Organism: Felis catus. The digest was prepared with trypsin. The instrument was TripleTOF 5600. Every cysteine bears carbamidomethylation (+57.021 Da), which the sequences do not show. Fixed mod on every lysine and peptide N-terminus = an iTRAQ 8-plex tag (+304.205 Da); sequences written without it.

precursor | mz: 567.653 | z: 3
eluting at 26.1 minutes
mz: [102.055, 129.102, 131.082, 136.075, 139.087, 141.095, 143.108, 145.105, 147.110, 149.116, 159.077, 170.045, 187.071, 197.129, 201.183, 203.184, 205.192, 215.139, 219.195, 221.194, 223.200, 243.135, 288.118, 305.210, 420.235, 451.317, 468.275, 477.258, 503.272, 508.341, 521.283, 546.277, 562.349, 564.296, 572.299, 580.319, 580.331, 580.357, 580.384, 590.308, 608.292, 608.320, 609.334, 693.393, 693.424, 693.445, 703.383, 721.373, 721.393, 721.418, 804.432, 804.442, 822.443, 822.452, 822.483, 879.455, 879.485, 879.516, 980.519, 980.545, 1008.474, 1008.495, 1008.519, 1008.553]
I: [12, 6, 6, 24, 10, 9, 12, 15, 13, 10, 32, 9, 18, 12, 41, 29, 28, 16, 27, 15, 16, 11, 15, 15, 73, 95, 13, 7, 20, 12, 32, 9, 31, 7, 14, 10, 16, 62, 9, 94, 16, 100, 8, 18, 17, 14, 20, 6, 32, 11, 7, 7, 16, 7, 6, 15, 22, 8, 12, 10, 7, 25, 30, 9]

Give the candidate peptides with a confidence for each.
DTSITGELEK (99%)

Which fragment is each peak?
[(451.317, "y1"), (580.357, "y2"), (693.445, "y3"), (822.483, "y4"), (879.516, "y5"), (980.545, "y6"), (420.235, "b1"), (521.283, "b2"), (608.320, "b3"), (721.393, "b4"), (822.452, "b5"), (879.485, "b6"), (1008.519, "b7"), (562.349, "y2-H2O"), (503.272, "b2-H2O"), (590.308, "b3-H2O"), (703.383, "b4-H2O"), (804.442, "b5-H2O"), (580.319, "a3"), (980.519, "a7"), (131.082, "internal TG-CO"), (159.077, "internal TG"), (187.071, "internal GE"), (197.129, "internal IT-H2O"), (215.139, "internal IT"), (243.135, "internal EL"), (288.118, "internal TGE"), (102.055, "imm. E"), (305.210, "tag ion")]

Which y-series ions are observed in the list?
y1, y2, y3, y4, y5 and y6.